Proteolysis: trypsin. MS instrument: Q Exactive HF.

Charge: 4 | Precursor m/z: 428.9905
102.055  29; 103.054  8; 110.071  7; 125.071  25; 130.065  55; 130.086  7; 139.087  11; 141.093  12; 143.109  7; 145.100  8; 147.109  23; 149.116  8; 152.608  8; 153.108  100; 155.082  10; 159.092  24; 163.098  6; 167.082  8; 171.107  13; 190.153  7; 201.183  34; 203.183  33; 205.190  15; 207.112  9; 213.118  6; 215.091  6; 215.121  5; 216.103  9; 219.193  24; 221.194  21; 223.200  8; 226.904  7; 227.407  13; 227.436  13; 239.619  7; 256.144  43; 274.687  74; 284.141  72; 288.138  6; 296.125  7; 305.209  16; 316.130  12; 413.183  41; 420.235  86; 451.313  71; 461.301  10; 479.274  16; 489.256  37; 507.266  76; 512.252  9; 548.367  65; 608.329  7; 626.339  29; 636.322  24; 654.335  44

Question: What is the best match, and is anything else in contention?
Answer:
1. (itraq8)-DSFPWEVPK(itraq8) (near certain)

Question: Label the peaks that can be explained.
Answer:
  102.06 Imm-E
  159.09 Imm-W
  274.69 y2++
  305.21 intact tag
  420.24 b1
  451.31 y1
  479.27 a2
  489.26 b2-H2O
  507.27 b2
  548.37 y2
  626.34 a3
  636.32 b3-H2O
  654.34 b3

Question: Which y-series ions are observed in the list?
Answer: y1 and y2.

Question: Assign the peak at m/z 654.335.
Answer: The peak at m/z 654.335 comes from b3, that is, the first 3 residues (DSF), charge 1+.

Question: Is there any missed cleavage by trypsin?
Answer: None.

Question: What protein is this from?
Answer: S-adenosylmethionine synthase (MAT2A, A0A8C2P6P0), residues 383 to 391.